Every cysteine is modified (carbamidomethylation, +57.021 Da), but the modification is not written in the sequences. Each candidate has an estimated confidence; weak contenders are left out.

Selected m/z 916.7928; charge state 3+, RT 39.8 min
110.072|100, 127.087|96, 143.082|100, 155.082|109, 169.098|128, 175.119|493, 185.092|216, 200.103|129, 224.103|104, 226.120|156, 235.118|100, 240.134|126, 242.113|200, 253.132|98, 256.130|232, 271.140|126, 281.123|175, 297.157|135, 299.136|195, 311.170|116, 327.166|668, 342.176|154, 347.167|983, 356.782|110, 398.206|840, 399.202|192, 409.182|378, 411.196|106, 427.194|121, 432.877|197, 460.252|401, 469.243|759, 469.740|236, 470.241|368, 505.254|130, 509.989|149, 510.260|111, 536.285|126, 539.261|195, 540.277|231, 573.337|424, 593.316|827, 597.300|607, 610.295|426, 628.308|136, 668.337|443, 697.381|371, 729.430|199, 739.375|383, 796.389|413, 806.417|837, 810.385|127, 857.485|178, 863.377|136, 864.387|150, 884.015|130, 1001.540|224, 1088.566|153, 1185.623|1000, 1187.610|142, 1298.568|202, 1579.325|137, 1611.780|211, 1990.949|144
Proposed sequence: AAGAAGSAAPAAAAGAPGSGGAPSGSQGVLIGDR
Estimated probability: 99%
Alternative assignments: n/a
Modified residues: none
Elemental formula: C113H186N38O42
Error: -0.8 ppm
Species: Homo sapiens
Order not fixed by the main ion series: S7-A9, P10-A11, A12-A16, P17-A22, G25-S26, G28-V29, G32-D33
Annotated peaks: 127.087 [internal PG-28] | 143.082 [b2] | 155.082 [internal PG] | 169.098 [internal AP] | 175.119 [y1] | 185.092 [internal PS] | 200.103 [b3] | 224.103 [internal PGS-18] | 226.120 [internal GAP] | 240.134 [internal AAP] | 242.113 [internal PGS] | 253.132 [b4-18] | 256.130 [internal APS] | 271.140 [b4] | 297.157 [internal AGAP] | 299.136 [internal PGSG] | 311.170 [internal AAPA] | 327.166 [internal SAAP] | 342.176 [b5] | 347.167 [y3] | 399.202 [b6] | 427.194 [internal PGSGGA] | 460.252 [y4] | 539.261 [b8-18] | 573.337 [y5] | 593.316 [y12^2] | 610.295 [b9-18] | 628.308 [b9] | 729.430 [y7] | 796.389 [b11] | 806.417 [y18^2] | 857.485 [y8] | 1001.540 [y10] | 1088.566 [y11] | 1185.623 [y12]

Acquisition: The material is from Homo sapiens. The peptide ions were fragmented by HCD.